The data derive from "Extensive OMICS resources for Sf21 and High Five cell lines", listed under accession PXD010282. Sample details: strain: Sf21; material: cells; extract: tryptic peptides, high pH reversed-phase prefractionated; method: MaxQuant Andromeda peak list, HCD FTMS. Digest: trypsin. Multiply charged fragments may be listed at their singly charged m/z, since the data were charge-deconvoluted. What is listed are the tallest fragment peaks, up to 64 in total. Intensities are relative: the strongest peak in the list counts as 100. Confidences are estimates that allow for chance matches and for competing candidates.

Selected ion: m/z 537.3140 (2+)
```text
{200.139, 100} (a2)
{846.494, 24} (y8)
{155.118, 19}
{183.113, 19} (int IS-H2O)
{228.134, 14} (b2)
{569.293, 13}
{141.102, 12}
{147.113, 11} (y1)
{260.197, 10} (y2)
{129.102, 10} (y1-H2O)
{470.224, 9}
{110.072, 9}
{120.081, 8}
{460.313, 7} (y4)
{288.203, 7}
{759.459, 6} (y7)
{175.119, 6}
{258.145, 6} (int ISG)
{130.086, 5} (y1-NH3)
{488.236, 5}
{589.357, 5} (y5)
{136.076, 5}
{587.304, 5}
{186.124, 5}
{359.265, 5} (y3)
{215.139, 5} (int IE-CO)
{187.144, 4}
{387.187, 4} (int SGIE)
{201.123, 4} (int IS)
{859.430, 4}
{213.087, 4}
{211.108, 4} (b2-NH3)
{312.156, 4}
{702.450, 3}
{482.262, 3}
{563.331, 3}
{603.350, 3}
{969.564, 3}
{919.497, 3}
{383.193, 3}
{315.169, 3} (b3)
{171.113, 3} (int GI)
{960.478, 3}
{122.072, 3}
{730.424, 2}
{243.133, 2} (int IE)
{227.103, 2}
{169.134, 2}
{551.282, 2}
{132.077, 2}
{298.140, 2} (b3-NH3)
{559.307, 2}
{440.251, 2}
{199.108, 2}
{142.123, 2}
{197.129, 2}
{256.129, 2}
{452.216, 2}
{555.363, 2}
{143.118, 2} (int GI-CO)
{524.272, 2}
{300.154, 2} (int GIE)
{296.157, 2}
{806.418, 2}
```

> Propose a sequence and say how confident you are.
NISGIETVIK (firm, 99%)

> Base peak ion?
The signal at m/z 200.139 corresponds to a2, namely the first 2 residues (NI), charge 1+, minus CO.

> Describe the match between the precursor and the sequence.
The calculated value is m/z 537.3137, and the resulting error is +0.6 ppm.

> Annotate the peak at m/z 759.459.
The ion y7 accounts for m/z 759.459: the last 7 residues (GIETVIK), charge 1+.